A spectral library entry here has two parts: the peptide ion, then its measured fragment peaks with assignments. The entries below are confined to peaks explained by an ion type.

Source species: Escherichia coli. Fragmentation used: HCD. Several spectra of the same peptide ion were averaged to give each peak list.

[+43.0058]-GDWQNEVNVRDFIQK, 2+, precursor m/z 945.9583
130.086 241 y1-NH3
147.113 390 y1
159.092 999 Imm-W
257.161 316 y2-H2O
258.145 440 y2-NH3
275.172 299 y2
374.145 295 a3
388.256 147 y3
402.141 294 b3
535.324 198 y4
681.360 171 y11++
745.398 220 y12++
773.287 275 b6
806.451 247 y6
838.432 356 y13++
936.963 162 parent-H2O++
937.450 465 parent-NH3++
1019.565 403 y8
1020.555 198 y8 13C
1118.639 359 y9
1247.670 237 y10
1344.681 213 y11-NH3
1356.599 221 b11
1361.720 554 y11
1489.778 172 y12
1503.674 159 b12
1588.744 178 a13
1616.749 302 b13
Match probability: 99%